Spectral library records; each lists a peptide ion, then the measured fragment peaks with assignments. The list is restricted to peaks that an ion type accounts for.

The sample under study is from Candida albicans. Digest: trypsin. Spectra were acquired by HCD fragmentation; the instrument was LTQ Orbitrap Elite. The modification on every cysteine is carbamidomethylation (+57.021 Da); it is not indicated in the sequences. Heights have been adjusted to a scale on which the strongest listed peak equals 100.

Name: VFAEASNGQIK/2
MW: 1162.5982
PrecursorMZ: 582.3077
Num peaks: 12
101.072 11 imm. Q
102.056 13 imm. E
120.082 98 imm. F
129.103 100 y1-18
130.087 16 y1-17
147.114 27 y1
219.150 46 a2
247.145 24 b2
646.357 10 y6
717.396 13 y7
846.436 10 y8
917.475 26 y9
Match probability: 99%

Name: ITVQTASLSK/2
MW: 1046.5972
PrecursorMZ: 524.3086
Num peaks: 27
101.072 27 imm. Q
129.103 66 y1-18
130.087 30 y1-17
147.114 45 y1
173.093 10 int(TA)
173.130 58 int(TV-28)
183.114 8 int(TV-18)
187.145 100 a2
197.130 69 b2-18
201.124 29 int(TV)
212.104 9 int(QT-18)
215.140 72 b2
216.136 11 y2-18
228.136 30 int(VQ)
230.116 10 int(QT)
234.146 38 y2
260.126 8 int(TAS)
296.198 22 b3-18
329.184 10 int(TVQ)
347.232 17 y3
358.702 14 y7-18^2+
434.264 29 y4
505.301 26 y5
606.350 74 y6
734.409 60 y7
833.477 72 y8
934.526 46 y9
Match probability: 99%